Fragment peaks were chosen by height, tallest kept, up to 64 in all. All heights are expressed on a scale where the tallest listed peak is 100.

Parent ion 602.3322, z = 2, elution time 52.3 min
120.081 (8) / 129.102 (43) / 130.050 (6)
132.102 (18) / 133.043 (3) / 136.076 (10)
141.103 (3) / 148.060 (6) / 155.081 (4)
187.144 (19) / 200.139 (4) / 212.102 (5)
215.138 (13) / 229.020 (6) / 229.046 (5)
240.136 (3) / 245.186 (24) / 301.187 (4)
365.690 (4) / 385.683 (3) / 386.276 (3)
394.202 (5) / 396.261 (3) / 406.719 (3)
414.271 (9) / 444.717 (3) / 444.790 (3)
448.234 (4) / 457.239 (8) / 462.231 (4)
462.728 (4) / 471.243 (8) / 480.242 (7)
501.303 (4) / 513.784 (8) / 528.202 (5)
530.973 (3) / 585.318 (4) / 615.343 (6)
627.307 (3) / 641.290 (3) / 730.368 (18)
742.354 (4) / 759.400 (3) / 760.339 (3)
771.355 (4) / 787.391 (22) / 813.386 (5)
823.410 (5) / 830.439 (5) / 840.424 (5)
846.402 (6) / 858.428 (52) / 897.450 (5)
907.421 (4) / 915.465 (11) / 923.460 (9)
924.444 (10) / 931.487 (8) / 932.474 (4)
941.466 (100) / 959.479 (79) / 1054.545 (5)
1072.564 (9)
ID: KATISNDGATIL (prob. 99%)
Formula: C51H90N14O19; Intensity explained: 66%; Order not fixed by the main ion series: K1-A2
Identified fragments: 941.47 (b10-H2O), 959.48 (b10), 858.43 (b9), 245.19 (y2), 787.39 (b8), 187.14 (internal TI-CO), 730.37 (b7), 132.10 (y1), 215.14 (internal TI), 1072.56 (b11), 414.27 (b4), 471.24 (b10-H2O^2), 931.49 (a10), 480.24 (b10^2), 615.34 (b6), 1054.55 (b11-H2O), 830.44 (a9), 394.20 (b8^2), 840.42 (b9-H2O), 501.30 (b5), 301.19 (b3), 200.14 (b2), 365.69 (b7^2), 759.40 (a8), 386.28 (a4), 396.26 (b4-H2O), 385.68 (b8-NH3^2)

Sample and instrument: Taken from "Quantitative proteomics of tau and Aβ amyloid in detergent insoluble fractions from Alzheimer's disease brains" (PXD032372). organism=Homo sapiens. Sample conditions: material: frontal cortex; clinical group: Alzheimer's disease. The proteins were cleaved with Lys-N. Peptides were fragmented with HCD and the spectra were recorded on Orbitrap Eclipse.